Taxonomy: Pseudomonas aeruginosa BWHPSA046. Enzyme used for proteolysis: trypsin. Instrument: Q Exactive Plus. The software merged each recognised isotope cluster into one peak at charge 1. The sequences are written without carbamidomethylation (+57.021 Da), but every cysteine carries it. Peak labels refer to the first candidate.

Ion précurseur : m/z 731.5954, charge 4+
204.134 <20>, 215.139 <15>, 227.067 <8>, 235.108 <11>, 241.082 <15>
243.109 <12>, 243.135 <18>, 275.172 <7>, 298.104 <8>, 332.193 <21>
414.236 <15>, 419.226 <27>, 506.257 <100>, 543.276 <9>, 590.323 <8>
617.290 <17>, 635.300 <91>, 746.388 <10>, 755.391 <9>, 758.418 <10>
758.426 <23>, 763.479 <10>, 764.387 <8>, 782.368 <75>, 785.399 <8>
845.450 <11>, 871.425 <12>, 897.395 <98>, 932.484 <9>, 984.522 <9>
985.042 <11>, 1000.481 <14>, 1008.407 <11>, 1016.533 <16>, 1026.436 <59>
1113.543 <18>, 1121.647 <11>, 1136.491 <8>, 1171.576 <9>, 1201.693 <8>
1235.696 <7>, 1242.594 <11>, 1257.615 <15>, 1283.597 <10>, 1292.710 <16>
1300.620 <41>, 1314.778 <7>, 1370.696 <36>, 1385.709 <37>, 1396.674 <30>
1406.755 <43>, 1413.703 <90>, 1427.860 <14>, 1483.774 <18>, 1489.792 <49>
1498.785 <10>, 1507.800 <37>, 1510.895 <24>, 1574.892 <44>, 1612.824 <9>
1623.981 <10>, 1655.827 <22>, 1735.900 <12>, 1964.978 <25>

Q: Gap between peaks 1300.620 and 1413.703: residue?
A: Observed 113.083, residue mass 113.084, matched to leucine or isoleucine (L/I).

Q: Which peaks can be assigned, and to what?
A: 204.134 -> y2 | 275.172 -> y3 | 332.193 -> y4 | 419.226 -> y5 | 506.257 -> y6 | 635.300 -> y7 | 782.368 -> y8 | 897.395 -> y9 | 1026.436 -> y10 | 243.135 -> b2 | 414.236 -> b3 | 543.276 -> b4 | 785.399 -> b6 | 1300.620 -> b10 | 1413.703 -> b11 | 1655.827 -> b13 | 617.290 -> y7-H2O | 1136.491 -> y11-H2O | 1283.597 -> b10-NH3 | 1396.674 -> b11-NH3 | 215.139 -> a2 | 1385.709 -> a11 | 243.109 -> internal-GGQ

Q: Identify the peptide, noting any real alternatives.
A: LEK[Carbamyl]EIETYHNLLEGGQEDFESSGAGK - 0.90